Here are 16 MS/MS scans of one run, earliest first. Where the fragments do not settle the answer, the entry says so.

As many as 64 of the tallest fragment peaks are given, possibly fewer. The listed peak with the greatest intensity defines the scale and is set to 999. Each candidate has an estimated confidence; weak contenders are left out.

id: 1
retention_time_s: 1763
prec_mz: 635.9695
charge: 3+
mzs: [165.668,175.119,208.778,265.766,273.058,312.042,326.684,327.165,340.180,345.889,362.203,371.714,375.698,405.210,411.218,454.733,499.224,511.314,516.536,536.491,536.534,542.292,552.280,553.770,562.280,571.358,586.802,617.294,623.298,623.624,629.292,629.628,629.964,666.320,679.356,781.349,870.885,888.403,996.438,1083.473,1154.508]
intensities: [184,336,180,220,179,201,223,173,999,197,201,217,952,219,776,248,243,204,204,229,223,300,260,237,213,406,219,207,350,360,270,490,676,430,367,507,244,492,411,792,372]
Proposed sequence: KPQTSHAASSQDNFTER as its M+2 isotope
P(correct): 99%
Calculated mass: 1902.8820 Da; Bond coverage: 11 of 16; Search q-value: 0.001
Fragment annotation:
y1	175.119
y3	405.210
y4	552.280
y5	666.320
y6	781.349
y8	996.438
y9	1083.473
y10	1154.508
y16++	888.403
b5	542.292
b6	679.356
b6++	340.180
b7++	375.698
b8++	411.218
b9++	454.733
b11++	562.280
b11-NH3++	553.770
p-H2O+++	629.292
p-NH3+++	629.628
PQT internal	327.165
p-NH3+++ isotope	629.964

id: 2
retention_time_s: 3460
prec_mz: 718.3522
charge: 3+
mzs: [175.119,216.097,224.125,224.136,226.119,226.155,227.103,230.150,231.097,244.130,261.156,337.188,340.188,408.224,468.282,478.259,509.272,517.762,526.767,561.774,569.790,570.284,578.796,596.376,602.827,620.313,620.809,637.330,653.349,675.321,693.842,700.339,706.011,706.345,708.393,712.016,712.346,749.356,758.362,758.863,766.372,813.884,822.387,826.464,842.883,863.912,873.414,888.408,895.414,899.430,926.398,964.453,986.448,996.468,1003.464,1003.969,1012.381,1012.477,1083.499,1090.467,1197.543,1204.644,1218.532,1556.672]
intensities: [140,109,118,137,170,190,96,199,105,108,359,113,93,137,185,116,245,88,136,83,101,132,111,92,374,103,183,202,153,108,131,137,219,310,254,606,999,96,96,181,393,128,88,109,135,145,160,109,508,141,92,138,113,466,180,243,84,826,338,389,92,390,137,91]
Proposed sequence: KPEIKTEENSTEEQTFNK as its M+1 isotope
P(correct): 99%
Calculated mass: 2151.0332 Da; Bond coverage: 16 of 17; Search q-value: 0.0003
Fragment annotation:
y2	261.156
y3	408.224
y4	509.272
y5	637.330
y6	766.372
y7	895.414
y8	996.468
y9	1083.499
y10	1197.543
y13	1556.672
y14++	842.883
y15++	899.430
y17++	1012.477
y17+++	675.321
b2	226.155
b4	468.282
b5	596.376
b7	826.464
b8++	478.259
b10++	578.796
b12++	693.842
b13++	758.362
b14++	822.387
b17++	1003.464
y2-NH3	244.130
y17-NH3++	1003.969
b3-H2O	337.188
b9-NH3++	526.767
b10-H2O++	569.790
b10-NH3++	570.284
b11-NH3++	620.809
b14-NH3++	813.884
b15-H2O++	863.912
p-H2O+++	712.016
p-NH3+++	712.346
PE internal	227.103
KT internal	230.150
TE internal	231.097
PEI internal	340.188
b13++ isotope	758.863

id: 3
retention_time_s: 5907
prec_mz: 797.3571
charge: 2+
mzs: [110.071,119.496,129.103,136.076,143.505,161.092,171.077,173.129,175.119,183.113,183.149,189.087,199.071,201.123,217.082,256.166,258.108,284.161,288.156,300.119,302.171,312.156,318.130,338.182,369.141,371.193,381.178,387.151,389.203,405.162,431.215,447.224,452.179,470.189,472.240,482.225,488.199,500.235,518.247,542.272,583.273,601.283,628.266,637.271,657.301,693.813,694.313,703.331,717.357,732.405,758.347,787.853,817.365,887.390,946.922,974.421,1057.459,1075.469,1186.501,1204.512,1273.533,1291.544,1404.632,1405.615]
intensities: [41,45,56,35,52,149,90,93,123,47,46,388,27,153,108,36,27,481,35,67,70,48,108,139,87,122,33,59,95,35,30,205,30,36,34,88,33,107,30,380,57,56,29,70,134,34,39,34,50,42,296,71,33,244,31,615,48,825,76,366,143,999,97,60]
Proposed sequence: TSISETSETDGFYR as its M+1 isotope
P(correct): 99%
Calculated mass: 1591.7002 Da; Bond coverage: 11 of 13; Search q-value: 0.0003
Fragment annotation:
y1	175.119
y2	338.182
y4	542.272
y5	657.301
y6	758.347
y7	887.390
y8	974.421
y9	1075.469
y10	1204.512
y11	1291.544
y12	1404.632
b2	189.087
b3	302.171
b4	389.203
b5	518.247
y9-H2O	1057.459
y10-H2O	1186.501
y11-H2O	1273.533
y11-H2O++	637.271
y12-H2O++	693.813
b2-H2O	171.077
b3-H2O	284.161
b4-H2O	371.193
b5-H2O	500.235
b6-H2O	601.283
b8-H2O	817.365
a2	161.092
p-H2O++	787.853
SI-CO internal	173.129
SI-H2O internal	183.113
SE-H2O internal	199.071
SI internal	201.123
SE internal	217.082
SIS internal	288.156
SET-H2O internal	300.119
SET internal	318.130
SETS internal	405.162
ISET internal	431.215
immonium Y	136.076
y12-H2O++ isotope	694.313

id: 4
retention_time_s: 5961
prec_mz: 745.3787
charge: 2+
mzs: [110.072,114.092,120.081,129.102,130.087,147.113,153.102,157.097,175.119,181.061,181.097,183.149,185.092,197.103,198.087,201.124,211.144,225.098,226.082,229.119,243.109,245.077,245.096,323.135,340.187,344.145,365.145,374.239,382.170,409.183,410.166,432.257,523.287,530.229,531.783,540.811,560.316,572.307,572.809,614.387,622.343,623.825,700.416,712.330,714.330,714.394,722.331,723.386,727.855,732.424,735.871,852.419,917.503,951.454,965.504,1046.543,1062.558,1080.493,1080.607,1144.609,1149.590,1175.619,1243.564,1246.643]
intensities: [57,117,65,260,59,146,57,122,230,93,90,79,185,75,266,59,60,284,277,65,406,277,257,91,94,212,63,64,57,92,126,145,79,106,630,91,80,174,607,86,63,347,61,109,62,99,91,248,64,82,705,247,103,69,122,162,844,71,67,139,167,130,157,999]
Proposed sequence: QNPSPLEYQSAVR as its M+1 isotope
P(correct): 99%
Calculated mass: 1487.7369 Da; Bond coverage: 9 of 12; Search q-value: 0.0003
Fragment annotation:
y1	175.119
y4	432.257
y5	560.316
y6	723.386
y7	852.419
y8	965.504
y9	1062.558
y9++	531.783
y10	1149.590
y11	1246.643
y11++	623.825
b2	243.109
b2-H2O	225.098
b2-NH3	226.082
b3-NH3	323.135
b4-H2O	409.183
b4-NH3	410.166
p-H2O++	735.871
PS-CO internal	157.097
PL-CO internal	183.149
PS internal	185.092
PL internal	211.144
PLE internal	340.187

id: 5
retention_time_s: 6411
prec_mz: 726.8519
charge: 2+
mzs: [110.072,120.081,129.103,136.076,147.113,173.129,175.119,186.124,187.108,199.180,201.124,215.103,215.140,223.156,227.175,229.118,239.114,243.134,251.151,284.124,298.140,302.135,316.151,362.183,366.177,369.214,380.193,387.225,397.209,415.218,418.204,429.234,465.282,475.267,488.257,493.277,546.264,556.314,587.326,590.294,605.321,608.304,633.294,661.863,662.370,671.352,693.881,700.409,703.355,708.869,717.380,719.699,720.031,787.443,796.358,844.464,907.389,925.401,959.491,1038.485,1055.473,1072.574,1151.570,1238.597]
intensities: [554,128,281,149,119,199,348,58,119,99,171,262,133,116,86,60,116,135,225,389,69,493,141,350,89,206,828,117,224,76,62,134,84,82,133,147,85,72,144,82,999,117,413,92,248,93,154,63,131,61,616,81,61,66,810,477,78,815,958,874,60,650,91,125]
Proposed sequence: VDSILEYSQNQ[Deamidated]R
P(correct): 80%
Close rivals: VDSILEYSQN[Deamidated]QR (confidence 10%)
The doubt is over which residue is modified.
Fragment annotation for the leading candidate:
y1	175.119
y3	418.204
y4	546.264
y5	633.294
y6	796.358
y7	925.401
y8	1038.485
y9	1151.570
y10	1238.597
b2	215.103
b3	302.135
b4	415.218
y7-H2O	907.389
b3-H2O	284.124
b4-H2O	397.209
a2	187.108
a4	387.225
DSI-H2O internal	298.140
DSI internal	316.151
DSIL internal	429.234
immonium Y	136.076

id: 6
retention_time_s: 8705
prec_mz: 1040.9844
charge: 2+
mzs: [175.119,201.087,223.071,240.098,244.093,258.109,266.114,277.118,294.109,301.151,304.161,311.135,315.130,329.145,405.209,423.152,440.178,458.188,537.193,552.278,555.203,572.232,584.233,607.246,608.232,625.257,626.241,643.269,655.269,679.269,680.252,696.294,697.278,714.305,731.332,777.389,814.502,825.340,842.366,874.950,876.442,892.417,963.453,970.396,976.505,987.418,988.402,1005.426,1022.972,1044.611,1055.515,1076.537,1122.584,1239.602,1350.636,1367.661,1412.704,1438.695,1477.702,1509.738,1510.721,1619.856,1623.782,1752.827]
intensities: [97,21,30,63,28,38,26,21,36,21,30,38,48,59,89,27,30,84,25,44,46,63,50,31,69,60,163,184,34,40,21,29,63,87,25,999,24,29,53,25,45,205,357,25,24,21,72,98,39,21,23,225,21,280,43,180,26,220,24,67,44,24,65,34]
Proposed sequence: [Acetyl]-QSAENAAQYIADPQFTER
P(correct): 80%
Fragment annotation:
y1	175.119
y2	304.161
y3	405.209
y4	552.278
y6	777.389
y7	892.417
y8	963.453
y9	1076.537
y10	1239.602
y11	1367.661
y12	1438.695
y13	1509.738
y14	1623.782
y15	1752.827
b2	258.109
b3	329.145
b4	458.188
b5	572.232
b6	643.269
b7	714.305
b8	842.366
b9	1005.426
y11-NH3	1350.636
b2-H2O	240.098
b3-H2O	311.135
b4-H2O	440.178
b5-NH3	555.203
b6-H2O	625.257
b6-NH3	626.241
b7-H2O	696.294
b7-NH3	697.278
b8-NH3	825.340
b9-H2O	987.418
b9-NH3	988.402
a3	301.151
AE internal	201.087
EN internal	244.093
AEN internal	315.130

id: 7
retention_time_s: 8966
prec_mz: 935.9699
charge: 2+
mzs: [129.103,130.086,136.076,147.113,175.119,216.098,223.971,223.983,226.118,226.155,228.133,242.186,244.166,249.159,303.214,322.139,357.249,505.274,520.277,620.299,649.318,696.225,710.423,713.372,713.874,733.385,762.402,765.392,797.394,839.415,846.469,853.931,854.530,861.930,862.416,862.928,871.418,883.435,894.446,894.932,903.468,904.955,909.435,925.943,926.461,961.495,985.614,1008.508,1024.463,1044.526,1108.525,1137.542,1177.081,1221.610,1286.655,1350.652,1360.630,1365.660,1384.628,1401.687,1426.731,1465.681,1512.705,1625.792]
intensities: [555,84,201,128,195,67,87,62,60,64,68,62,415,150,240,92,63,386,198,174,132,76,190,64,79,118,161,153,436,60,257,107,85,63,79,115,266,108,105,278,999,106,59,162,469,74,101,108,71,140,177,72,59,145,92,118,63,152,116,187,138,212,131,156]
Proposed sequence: YLKDEIM[Oxidation]DIIDSDRK as its M+1 isotope
P(correct): 99%
Calculated mass: 1868.9190 Da; Bond coverage: 13 of 14; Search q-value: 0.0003
Fragment annotation:
y1	147.113
y2	303.214
y4	505.274
y5	620.299
y6	733.385
y7	846.469
y8	961.495
y9	1108.525
y10	1221.610
y11	1350.652
y12	1465.681
y13++	797.394
y14++	853.931
b4	520.277
b5	649.318
b6	762.402
b7	909.435
b8	1024.463
b9	1137.542
b11	1365.660
b14++	862.416
y1-H2O	129.103
y1-NH3	130.086
y9-CH4SO	1044.526
y11-CH4SO	1286.655
y12-CH4SO	1401.687
y13-CH4SO++	765.392
a2	249.159
p-CH4SO++	903.468
p-H2O++	926.461
LK internal	242.186
immonium Y	136.076

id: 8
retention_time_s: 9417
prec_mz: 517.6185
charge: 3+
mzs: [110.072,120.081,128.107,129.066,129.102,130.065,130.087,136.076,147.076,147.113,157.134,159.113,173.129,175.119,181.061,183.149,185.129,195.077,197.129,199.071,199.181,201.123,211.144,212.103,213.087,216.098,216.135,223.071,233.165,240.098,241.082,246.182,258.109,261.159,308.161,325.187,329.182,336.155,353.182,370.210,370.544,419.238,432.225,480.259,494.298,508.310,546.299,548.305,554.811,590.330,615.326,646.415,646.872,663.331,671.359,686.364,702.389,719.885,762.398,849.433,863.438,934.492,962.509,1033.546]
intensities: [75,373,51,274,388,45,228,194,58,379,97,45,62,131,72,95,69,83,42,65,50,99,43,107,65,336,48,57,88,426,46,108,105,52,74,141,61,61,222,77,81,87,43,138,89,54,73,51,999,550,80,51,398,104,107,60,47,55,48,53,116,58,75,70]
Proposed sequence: EQIAPFRVDFTVK as its M+1 isotope
P(correct): 99%
Calculated mass: 1548.8300 Da; Bond coverage: 6 of 12; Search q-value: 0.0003
Fragment annotation:
y1	147.113
y2	246.182
y4	494.298
y9++	554.811
y10++	590.330
y11++	646.872
b2	258.109
y1-H2O	129.102
y1-NH3	130.087
y9-NH3++	546.299
y12-NH3++	702.389
b2-H2O	240.098
b2-NH3	241.082
b3-H2O	353.182
IA-CO internal	157.134
TV-CO internal	173.129
IA internal	185.129
TV internal	201.123
PFRVD internal	615.326
PFRVDF internal	762.398
immonium F	120.081

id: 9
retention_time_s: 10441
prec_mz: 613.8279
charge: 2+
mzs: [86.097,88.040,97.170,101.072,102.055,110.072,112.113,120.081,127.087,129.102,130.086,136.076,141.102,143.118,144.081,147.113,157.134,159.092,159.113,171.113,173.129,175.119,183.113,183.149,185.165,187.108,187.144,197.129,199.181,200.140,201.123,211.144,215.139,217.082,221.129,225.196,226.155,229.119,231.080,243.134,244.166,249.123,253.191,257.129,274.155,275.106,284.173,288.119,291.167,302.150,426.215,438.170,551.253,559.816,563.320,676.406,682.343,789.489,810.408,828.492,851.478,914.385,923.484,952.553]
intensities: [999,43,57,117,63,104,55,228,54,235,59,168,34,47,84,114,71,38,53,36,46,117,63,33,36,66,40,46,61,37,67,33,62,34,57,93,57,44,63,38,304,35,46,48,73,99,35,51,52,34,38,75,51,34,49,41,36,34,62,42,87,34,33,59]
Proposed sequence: [Delta:H(2)C(2)]-TM[Oxidation]YLLGYVPK
P(correct): 90%
Calculated mass: 1225.6417 Da; Bond coverage: 6 of 9; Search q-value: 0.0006
Fragment annotation:
y1	147.113
y2	244.166
y5	563.320
y6	676.406
y7	789.489
y8	952.553
b2	275.106
b3	438.170
b4	551.253
y1-H2O	129.102
y1-NH3	130.086
y2-H2O	226.155
immonium L/I	86.097
immonium Y	136.076

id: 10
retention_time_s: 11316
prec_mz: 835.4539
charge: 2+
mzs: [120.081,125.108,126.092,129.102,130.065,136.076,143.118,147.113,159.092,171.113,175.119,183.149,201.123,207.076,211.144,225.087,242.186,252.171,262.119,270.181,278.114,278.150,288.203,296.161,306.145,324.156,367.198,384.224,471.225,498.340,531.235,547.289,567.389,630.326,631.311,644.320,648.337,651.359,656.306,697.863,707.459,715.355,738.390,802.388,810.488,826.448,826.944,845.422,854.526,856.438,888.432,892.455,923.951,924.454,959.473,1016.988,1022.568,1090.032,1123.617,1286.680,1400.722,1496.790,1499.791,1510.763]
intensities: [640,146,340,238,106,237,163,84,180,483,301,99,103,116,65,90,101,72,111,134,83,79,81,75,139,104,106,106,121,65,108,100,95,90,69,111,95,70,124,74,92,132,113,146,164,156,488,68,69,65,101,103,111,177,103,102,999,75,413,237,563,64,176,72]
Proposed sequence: [Acetyl]-KVNYTPDYVFLLR
P(correct): 90%
Calculated mass: 1668.8875 Da; Bond coverage: 8 of 12; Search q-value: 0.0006
Fragment annotation:
y1	175.119
y2	288.203
y6	810.488
y8	1022.568
y9	1123.617
y10	1286.680
y11	1400.722
y12	1499.791
b1	171.113
b2	270.181
b3	384.224
b4	547.289
b5	648.337
b2-H2O	252.171
b3-NH3	367.198
b5-H2O	630.326
b5-NH3	631.311
a1	143.118
a2	242.186
p-H2O++	826.448
p-NH3++	826.944
NY internal	278.114
immonium F	120.081
immonium Y	136.076

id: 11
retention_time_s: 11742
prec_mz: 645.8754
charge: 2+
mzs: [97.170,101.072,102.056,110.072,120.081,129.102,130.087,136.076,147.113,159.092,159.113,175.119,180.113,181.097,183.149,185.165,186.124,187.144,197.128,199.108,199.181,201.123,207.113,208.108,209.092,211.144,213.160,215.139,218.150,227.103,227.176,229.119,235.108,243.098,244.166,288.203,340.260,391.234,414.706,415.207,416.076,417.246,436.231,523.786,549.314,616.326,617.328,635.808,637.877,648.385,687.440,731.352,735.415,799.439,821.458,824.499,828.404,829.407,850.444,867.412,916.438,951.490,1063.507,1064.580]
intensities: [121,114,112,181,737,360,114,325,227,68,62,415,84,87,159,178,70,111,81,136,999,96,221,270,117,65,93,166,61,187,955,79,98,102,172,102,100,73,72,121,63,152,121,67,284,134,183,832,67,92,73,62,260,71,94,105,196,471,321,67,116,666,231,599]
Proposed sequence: LLLTDSVLAW[Trp->Kynurenin]R
P(correct): 90%
Calculated mass: 1289.7343 Da; Bond coverage: 8 of 10; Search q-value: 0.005
Fragment annotation:
y1	175.119
y3	436.231
y4	549.314
y5	648.385
y6	735.415
y7	850.444
y8	951.490
y9	1064.580
b2	227.176
b3	340.260
y9-H2O++	523.786
a2	199.181
immonium W	159.092

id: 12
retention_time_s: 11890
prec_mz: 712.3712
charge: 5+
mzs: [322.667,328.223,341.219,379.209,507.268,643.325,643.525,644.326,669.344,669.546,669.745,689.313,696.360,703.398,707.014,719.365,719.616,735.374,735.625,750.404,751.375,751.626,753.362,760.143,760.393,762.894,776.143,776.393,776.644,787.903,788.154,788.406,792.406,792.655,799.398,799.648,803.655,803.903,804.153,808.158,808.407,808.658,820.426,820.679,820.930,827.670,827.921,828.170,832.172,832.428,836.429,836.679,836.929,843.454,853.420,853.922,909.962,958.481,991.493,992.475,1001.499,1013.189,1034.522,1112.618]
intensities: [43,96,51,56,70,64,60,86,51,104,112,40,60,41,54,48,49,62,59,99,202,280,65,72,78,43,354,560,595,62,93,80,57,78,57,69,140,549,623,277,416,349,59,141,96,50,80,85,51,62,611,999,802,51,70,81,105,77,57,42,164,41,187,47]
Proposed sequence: TLLQVEDIERLQHYLSLKQSEM[Oxidation]ELHQFGR as its M+1 isotope
P(correct): 90%
Calculated mass: 3555.8144 Da; Bond coverage: 14 of 28; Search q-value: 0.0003
Fragment annotation:
y3	379.209
y4	507.268
y5	644.326
y5++	322.667
y11++	689.313
y12++	753.362
y14++	853.420
y15++	909.962
y16++	991.493
y17+++	707.014
y23+++	958.481
y24+++	1001.499
y25+++	1034.522
y27^5	669.344
b3	328.223
y27^5 isotope	669.546
y27^5 2nd isotope	669.745
y14++ isotope	853.922

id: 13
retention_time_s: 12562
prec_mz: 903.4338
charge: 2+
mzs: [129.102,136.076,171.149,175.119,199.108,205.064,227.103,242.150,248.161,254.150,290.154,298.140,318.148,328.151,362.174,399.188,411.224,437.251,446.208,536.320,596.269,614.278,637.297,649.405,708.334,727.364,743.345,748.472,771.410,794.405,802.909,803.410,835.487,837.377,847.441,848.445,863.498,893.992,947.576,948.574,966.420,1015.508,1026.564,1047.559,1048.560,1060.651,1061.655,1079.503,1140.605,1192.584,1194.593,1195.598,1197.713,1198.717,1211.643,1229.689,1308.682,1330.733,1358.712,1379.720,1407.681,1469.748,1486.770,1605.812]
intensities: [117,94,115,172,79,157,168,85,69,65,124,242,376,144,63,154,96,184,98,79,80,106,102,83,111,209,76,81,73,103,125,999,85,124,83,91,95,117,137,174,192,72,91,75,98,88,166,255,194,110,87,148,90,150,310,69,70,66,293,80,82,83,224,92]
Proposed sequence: [Acetyl]-VEGASQLLEEASDM[Oxidation]LR
P(correct): 90%
Calculated mass: 1804.8513 Da; Bond coverage: 9 of 15; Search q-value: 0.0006
Fragment annotation:
y1	175.119
y5	637.297
y6	708.334
y7	837.377
y8	966.420
y9	1079.503
y10	1192.584
y12	1407.681
b3	328.151
b4	399.188
b6	614.278
b7	727.364
y9-CH4SO	1015.508
b6-H2O	596.269

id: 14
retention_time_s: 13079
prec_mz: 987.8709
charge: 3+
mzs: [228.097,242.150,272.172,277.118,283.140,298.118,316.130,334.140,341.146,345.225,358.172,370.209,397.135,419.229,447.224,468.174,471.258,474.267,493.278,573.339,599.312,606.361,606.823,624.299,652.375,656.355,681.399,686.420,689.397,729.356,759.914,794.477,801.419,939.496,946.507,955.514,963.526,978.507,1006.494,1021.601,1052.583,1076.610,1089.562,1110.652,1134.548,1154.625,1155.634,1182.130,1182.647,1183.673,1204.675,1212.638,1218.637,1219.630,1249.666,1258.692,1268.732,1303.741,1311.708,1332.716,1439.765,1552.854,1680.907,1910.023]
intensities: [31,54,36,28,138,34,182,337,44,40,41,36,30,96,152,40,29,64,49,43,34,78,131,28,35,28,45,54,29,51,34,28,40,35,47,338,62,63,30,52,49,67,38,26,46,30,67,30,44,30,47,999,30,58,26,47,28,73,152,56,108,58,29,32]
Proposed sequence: [Acetyl]-FSGLPANPLLTQQLQVPENWLVEAVR
P(correct): 90%
Calculated mass: 2960.5760 Da; Bond coverage: 15 of 25; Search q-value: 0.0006
Fragment annotation:
y3	345.225
y4	474.267
y5	573.339
y6	686.420
y10	1212.638
y10++	606.823
y11	1311.708
y11++	656.355
y12	1439.765
y13	1552.854
y14	1680.907
y16	1910.023
y16++	955.514
b2	277.118
b3	334.140
b4	447.224
b7	729.356
b9	939.496
b10	1052.583
y16-H2O++	946.507
y22-NH3++	1249.666
b3-H2O	316.130
a4	419.229
QL internal	242.150
PAN internal	283.140
PEN internal	341.146
TQQ internal	358.172
QQL internal	370.209
LTQQ internal	471.258
PANPL internal	493.278
PANPLL internal	606.361

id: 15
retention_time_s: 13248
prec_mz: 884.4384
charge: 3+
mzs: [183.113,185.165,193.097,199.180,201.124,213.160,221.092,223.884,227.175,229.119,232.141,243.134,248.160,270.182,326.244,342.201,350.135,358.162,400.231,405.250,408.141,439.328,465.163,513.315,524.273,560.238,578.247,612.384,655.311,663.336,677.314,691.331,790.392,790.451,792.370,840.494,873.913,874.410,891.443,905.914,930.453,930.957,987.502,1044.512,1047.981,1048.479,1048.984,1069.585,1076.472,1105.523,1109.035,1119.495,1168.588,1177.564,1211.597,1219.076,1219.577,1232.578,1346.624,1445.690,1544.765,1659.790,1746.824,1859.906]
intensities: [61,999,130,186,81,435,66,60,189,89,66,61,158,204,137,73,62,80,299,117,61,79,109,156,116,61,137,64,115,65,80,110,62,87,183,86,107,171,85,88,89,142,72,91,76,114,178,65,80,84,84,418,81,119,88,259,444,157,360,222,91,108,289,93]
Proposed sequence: IVGYEDLLSDVVNIC[Nethylmaleimide]VHMFETK as its M+2 isotope
P(correct): 99%
Calculated mass: 2648.2866 Da; Bond coverage: 18 of 21; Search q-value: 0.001
Fragment annotation:
y2	248.160
y4	524.273
y5	655.311
y6	792.370
y7	891.443
y8	1119.495
y9	1232.578
y10	1346.624
y11	1445.690
y12	1544.765
y13	1659.790
y14	1746.824
y14++	873.913
y15	1859.906
y15++	930.453
y17++	1044.512
y18++	1109.035
y20++	1219.076
b2	213.160
b3	270.182
b6	677.314
b7	790.392
y7-NH3	874.410
a2	185.165
LS-H2O internal	183.113
GY-CO internal	193.097
LL-CO internal	199.180
LS internal	201.124
GY internal	221.092
LL internal	227.175
DL internal	229.119
DLL internal	342.201
GYE internal	350.135
EDL internal	358.162
YED internal	408.141
GYED internal	465.163
y15++ isotope	930.957
y20++ isotope	1219.577

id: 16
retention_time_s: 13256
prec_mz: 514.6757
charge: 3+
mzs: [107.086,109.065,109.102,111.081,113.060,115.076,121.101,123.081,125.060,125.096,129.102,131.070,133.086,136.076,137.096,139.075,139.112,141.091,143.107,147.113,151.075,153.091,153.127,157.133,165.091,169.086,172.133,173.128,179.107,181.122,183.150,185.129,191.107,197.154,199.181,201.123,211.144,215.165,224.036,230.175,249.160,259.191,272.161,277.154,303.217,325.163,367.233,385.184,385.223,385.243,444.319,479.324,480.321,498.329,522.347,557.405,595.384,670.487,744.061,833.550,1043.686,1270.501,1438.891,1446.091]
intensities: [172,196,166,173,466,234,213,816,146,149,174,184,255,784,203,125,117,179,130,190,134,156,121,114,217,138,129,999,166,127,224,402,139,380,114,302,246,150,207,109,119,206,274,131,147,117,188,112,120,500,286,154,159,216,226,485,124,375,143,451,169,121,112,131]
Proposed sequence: SLALLPLYILALLK as its M+1 isotope
P(correct): 99%
Calculated mass: 1540.0004 Da; Bond coverage: 10 of 13; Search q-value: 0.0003
Fragment annotation:
y1	147.113
y4	444.319
y5	557.405
y6	670.487
y7	833.550
y9	1043.686
y9++	522.347
b2	201.123
b3	272.161
b4	385.243
b5	498.329
b6	595.384
y1-H2O	129.102
b4-H2O	367.233
b5-H2O	480.321
a2	173.128
immonium Y	136.076

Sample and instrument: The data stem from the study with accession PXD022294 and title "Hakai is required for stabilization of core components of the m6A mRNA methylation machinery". Sample: Drosophila melanogaster. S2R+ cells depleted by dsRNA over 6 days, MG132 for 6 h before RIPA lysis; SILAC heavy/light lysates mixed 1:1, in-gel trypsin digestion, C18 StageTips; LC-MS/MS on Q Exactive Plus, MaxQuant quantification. Sample conditions: strain: S2R+; material: cells; genotype: control knockdown (lacZ dsRNA). Digestion of the proteins employed trypsin. The peptide ions were fragmented by HCD; the mass spectrometer was Q Exactive Plus.